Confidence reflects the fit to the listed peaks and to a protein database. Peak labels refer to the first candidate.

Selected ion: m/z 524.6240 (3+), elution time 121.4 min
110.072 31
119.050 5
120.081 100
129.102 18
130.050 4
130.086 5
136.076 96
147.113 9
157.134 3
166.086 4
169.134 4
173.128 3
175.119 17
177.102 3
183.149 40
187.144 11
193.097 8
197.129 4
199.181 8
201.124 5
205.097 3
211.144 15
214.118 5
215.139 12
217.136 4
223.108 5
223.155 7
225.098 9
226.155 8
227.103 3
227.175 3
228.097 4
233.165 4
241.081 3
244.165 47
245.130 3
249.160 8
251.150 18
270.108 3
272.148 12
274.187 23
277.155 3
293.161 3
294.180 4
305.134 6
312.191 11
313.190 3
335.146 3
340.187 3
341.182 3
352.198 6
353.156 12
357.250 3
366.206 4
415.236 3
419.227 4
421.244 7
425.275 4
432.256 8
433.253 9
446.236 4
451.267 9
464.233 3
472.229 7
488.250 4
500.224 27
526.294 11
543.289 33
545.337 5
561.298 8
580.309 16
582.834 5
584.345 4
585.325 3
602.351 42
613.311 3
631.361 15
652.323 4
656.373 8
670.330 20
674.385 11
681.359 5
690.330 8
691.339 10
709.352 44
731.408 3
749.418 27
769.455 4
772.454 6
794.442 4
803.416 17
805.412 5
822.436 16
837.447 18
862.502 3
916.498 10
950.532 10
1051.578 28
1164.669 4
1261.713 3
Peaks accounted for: y1+ +R at 175.119, y2+ +V at 274.187, y4+ +GD at 446.236, y5+ +P at 543.289, y5++ at 272.148, y6+ +L at 656.373, y7+ +I at 769.455, b4+ at 464.233, b6+ +PE at 690.330, b7+ +I at 803.416, b8+ +I at 916.498, int(PGD) at 270.108, int(PEI) at 340.187, immonium F at 120.081
Candidate: KMGFPEIILPGDVR - probable
Molecular formula: C72H118N18O19S
Explained intensity: 21%
Apparently also in the isolation window: HSQFIGYPITLYLEKER/4 at m/z 524.28, with b2+ at 225.098, b3+ at 353.156, y3+ at 432.256, b4+ at 500.224, y4+ at 561.298, b5+ at 613.311, b6+ at 670.330, y5+ at 674.385, y6+ at 837.447, y7+ at 950.532, y8+ at 1051.578, y9+ at 1164.669, y10+ at 1261.713

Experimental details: Organisms in this study: Homo sapiens and Mus musculus. The protease here was trypsin. These spectra were measured on Q Exactive.